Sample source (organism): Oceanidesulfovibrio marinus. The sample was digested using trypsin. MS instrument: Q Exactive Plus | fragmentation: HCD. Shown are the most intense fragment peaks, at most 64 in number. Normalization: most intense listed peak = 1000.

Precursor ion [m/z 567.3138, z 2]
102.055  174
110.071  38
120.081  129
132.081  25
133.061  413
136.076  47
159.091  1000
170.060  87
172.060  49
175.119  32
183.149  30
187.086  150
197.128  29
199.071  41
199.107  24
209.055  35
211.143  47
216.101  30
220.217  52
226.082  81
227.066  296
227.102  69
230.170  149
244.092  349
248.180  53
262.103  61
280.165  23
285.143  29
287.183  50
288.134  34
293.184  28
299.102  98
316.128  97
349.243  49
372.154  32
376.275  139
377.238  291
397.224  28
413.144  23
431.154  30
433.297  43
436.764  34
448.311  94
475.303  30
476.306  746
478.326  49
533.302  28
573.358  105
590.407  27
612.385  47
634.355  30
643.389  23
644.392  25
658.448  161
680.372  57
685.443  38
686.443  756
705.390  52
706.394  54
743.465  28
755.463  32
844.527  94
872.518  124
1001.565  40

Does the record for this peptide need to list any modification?
Yes, the following: a TMT 6/10/11-plex tag on the N-terminus.

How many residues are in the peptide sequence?
Peptide length = 7 residues.

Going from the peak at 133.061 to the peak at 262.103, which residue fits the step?
The gap comes to 129.042. The residue that fits is glutamate (E), residue mass 129.043.

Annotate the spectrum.
- 133.061: y1 +N
- 262.103: y2 +E
- 377.238: b1 +(+229.16)-F
- 476.306: b2 +V
- 573.358: b3 +P
- 686.443: b4 +L
- 872.518: b5 +W
- 1001.565: b6 +E
- 244.092: y2-H2O
- 431.154: y3-NH3
- 349.243: a1
- 448.311: a2
- 658.448: a4
- 844.527: a5
- 183.149: int. PL-CO
- 197.128: int. VP
- 211.143: int. PL
- 288.134: int. WE-CO
- 316.128: int. WE
- 397.224: int. PLW
- 102.055: Imm-E
- 120.081: Imm-F
- 159.091: Imm-W
- 230.170: cleaved tag

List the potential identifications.
(+229.16)-FVPLWEN
Chance of being right: 98%

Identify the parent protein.
4Fe-4S dicluster domain-containing protein (E8L03_08560, A0ABX6NFQ7), residues 300 to 306 (not unique: other genes encoding it, 1).

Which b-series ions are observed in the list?
b1, b2, b3, b4, b5 and b6.

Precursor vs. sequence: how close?
Error in ppm: +0.9 (calculated m/z 567.3133).